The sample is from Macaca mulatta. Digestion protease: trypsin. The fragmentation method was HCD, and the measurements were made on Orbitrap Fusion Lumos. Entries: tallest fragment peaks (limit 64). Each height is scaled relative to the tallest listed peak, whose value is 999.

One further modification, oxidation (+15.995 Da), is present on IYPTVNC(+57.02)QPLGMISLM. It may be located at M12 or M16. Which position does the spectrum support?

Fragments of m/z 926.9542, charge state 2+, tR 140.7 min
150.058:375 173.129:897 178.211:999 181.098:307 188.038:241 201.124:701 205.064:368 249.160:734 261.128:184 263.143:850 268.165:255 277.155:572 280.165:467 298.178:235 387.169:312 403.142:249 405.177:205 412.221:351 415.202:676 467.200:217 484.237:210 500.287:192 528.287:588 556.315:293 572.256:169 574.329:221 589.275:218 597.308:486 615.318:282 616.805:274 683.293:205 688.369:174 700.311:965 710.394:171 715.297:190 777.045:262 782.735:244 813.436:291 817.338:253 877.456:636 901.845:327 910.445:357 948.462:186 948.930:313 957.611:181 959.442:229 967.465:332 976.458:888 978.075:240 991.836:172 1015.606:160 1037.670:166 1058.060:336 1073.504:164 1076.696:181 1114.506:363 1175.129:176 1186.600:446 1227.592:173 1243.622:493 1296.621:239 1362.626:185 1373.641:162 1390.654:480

y1+ at 150.058, y2+ at 263.143 and b12+ at 1390.654: consistent with M12, not with M16. Result: site M12, IYPTVNC(+57.02)QPLGM(+15.99)ISLM.

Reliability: secure
Annotation: 700.311 (int. PTVNC(+57.02)Q); 976.458 (b8+); 263.143 (y2+); 249.160 (a2+); 415.202 (int. PLGM(+15.99)); 877.456 (y8+); 528.287 (int. PLGM(+15.99)I); 277.155 (b2+); 1243.622 (b11+); 1390.654 (b12+); 280.165 (int. PTV-H2O); 1186.600 (b10+); 150.058 (y1+); 412.221 (int. PTVN); 556.315 (b5-H2O+); 615.318 (int. PLGM(+15.99)IS); 268.165 (int. PLG); 403.142 (int. NC(+57.02)Q); 298.178 (int. PTV); 959.442 (b8-NH3+); 574.329 (b5+); 948.462 (a8+); 688.369 (b6+); 1073.504 (b9+); 1373.641 (b12-NH3+)